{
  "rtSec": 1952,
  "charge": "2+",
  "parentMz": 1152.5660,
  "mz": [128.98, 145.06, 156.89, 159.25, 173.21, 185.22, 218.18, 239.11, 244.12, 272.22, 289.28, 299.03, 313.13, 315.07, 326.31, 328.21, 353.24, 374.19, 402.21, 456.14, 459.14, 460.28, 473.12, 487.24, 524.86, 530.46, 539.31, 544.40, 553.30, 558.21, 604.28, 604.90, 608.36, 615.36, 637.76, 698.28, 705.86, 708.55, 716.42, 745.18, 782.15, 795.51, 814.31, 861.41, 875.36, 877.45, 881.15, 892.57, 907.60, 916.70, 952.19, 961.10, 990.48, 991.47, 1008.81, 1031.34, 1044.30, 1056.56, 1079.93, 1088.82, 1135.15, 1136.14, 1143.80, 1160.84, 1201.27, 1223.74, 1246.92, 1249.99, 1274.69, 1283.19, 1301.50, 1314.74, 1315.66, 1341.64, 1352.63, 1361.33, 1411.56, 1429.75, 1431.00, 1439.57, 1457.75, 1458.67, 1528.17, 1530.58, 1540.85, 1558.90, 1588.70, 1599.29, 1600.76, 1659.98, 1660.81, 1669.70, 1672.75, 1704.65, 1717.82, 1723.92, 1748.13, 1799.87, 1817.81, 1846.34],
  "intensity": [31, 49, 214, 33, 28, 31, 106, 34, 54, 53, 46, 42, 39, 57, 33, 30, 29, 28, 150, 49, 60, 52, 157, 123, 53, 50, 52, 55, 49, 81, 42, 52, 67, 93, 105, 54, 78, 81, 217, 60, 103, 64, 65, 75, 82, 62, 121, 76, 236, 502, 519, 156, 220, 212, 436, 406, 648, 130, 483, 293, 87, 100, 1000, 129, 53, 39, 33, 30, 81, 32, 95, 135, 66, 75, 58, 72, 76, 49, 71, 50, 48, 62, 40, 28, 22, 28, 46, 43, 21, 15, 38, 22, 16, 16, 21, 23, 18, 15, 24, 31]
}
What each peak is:
ion	m/z
y2 +AK	218.18
y3 +A	289.28
y4 +L	402.21
y5 +A	473.12
y6 +A	544.40
y7 +A	615.36
y8 +T	716.42
y14	1314.74
y15 +D	1429.75
y16 +E	1558.90
y19 +AST	1817.81
y22²⁺ +SGV	1031.34
y23²⁺ +D	1088.82
b2 +KD	244.12
b5 +SGV	487.24
b6 +A	558.21
b9 +STE	875.36
b10 +D	990.48
b16	1588.70
b18²⁺ +TA	881.15
b19²⁺ +A	916.70
b20²⁺ +A	952.19
b21²⁺ +L	1008.81
b22²⁺ +A	1044.30
y3-NH3	272.22
y16-H2O	1540.85
y19-H2O	1799.87
b3-H2O	313.13
b15-H2O	1457.75
b15-NH3	1458.67
b17-NH3	1672.75
b23²⁺ or y23-H2O²⁺	1079.93
prec-H2O²⁺	1143.80
y14 isotope	1315.66
Match: KDSGVASTEDSSSSHITAAALAAK
Conf.: 0.99
Next best: none
Modifications: none; Elemental formula: C94H158N28O39; Calculated monoisotopic mass: 2303.1241 Da; Precursor error: -2.9 ppm; Backbone bonds with an ion: 14 of 23; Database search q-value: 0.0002; Protein's organism: Mus musculus

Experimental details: Source species: Mus musculus. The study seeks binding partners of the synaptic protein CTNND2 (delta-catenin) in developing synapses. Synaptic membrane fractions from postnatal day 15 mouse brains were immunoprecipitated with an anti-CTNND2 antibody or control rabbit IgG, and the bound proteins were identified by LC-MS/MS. Sample conditions: strain: Swiss; material: brain synaptic membrane fraction; time: postnatal day 15. Digestion was done with trypsin. Instrument: Orbitrap Fusion, HCD. Fragments were measured at unit resolution, so match them within 0.5 m/z.